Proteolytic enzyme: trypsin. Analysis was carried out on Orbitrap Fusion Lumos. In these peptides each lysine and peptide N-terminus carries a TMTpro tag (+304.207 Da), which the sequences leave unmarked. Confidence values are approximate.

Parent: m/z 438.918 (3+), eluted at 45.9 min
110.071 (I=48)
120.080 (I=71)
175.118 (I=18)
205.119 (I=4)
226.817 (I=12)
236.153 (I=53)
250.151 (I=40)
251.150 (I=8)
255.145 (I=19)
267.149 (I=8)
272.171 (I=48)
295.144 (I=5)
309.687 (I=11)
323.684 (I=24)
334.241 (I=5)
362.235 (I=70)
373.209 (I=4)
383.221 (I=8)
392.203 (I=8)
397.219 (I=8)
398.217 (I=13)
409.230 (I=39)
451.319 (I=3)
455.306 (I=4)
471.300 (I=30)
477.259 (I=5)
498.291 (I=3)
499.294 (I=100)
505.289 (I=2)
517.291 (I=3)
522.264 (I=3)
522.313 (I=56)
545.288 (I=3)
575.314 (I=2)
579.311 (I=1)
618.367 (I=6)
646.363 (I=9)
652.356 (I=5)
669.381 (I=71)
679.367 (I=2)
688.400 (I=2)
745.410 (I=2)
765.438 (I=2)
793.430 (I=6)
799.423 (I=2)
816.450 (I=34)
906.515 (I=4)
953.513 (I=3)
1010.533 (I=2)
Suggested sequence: GHFFLHPR (almost certain, 99%)
Modified residues: only the fixed ones; Formula: C57[13C]7H92N16[15N]2O12; Theoretical neutral mass: 1313.7318 Da; Share of listed intensity explained: 87%; Bonds covered: 7 of 7; Precursor neutral mass: 1313.732 Da; Order not fixed by the main ion series: none
Fragment annotation:
110.071 (I=48) = Imm-H
120.080 (I=71) = Imm-F
175.118 (I=18) = y1
205.119 (I=4) = y3 2+
226.817 (I=12) = none
236.153 (I=53) = none
250.151 (I=40) = b2 2+
251.150 (I=8) = int(LH)
255.145 (I=19) = y2-NH3
267.149 (I=8) = int(FF-CO)
272.171 (I=48) = y2
295.144 (I=5) = int(FF)
309.687 (I=11) = none
323.684 (I=24) = b3 2+
334.241 (I=5) = a1
362.235 (I=70) = b1
373.209 (I=4) = none
383.221 (I=8) = none
392.203 (I=8) = y3-NH3
397.219 (I=8) = b4 2+
398.217 (I=13) = int(FLH)
409.230 (I=39) = y3
451.319 (I=3) = none
455.306 (I=4) = none
471.300 (I=30) = a2
477.259 (I=5) = y7 2+
498.291 (I=3) = none
499.294 (I=100) = b2
505.289 (I=2) = y4-NH3
517.291 (I=3) = none
522.264 (I=3) = none
522.313 (I=56) = y4
545.288 (I=3) = int(HFFL)
575.314 (I=2) = none
579.311 (I=1) = none
618.367 (I=6) = a3
646.363 (I=9) = b3
652.356 (I=5) = y5-NH3
669.381 (I=71) = y5
679.367 (I=2) = none
688.400 (I=2) = none
745.410 (I=2) = none
765.438 (I=2) = a4
793.430 (I=6) = b4
799.423 (I=2) = y6-NH3
816.450 (I=34) = y6
906.515 (I=4) = b5
953.513 (I=3) = y7
1010.533 (I=2) = none